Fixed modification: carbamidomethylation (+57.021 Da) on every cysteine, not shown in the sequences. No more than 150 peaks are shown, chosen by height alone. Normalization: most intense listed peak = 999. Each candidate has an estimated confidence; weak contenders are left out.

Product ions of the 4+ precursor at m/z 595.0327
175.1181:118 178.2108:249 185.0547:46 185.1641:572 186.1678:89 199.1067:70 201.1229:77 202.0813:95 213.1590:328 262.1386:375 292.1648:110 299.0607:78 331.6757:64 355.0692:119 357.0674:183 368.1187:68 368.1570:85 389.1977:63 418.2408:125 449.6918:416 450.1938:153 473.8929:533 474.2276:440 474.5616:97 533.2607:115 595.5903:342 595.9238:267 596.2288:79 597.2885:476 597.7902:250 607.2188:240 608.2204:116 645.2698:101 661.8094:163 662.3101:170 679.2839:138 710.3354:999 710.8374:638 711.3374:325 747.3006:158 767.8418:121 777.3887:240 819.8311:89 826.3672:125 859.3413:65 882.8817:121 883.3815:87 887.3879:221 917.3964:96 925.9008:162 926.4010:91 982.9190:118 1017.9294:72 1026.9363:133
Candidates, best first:
1. IVLSNSNDDPEGACKPFDKDR (99%)
Modified residues: only the fixed ones
Chemical formula: C99H157N29O37S
Monoisotopic mass: 2376.1016 Da
Error: +0.0 ppm
Bonds covered: 11 of 20
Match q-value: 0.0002
Organism: Mycolicibacterium smegmatis
Stretches of unproven order: I1-V2, L3-S4, S6-D8, G12-K15, P16-F17, K19-D20
Peak assignments:
175.1181: y1
185.1641: a2
186.1678: a2 iso1
201.1229: internal LS
202.0813: internal SN
213.1590: b2
389.1977: y6^2
418.2408: y3
473.8929: y12^3
474.2276: y12^3 iso1
474.5616: y12^3 iso2
533.2607: y4
597.2885: y10^2
597.7902: y10^2 iso1
661.8094: y11^2
662.3101: y11^2 iso1
710.3354: y12^2
710.8374: y12^2 iso1
711.3374: y12^2 iso2
767.8418: y13^2
777.3887: y6
925.9008: y16^2
926.4010: y16^2 iso1
982.9190: y17^2
1017.9294: y18-17^2

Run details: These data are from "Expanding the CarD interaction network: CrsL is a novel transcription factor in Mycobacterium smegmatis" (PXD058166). Source organism: Mycolicibacterium smegmatis. Recorded for this sample: material: cells; genotype: wild type (untagged); time: stationary phase (24 h); medium: Middlebrook 7H9 with 0.2% glycerol and 0.05% Tween 80; extract: anti-FLAG immunoprecipitation eluate. Proteolytic enzyme: trypsin. Instrument: Orbitrap Fusion Lumos (fragmentation by HCD).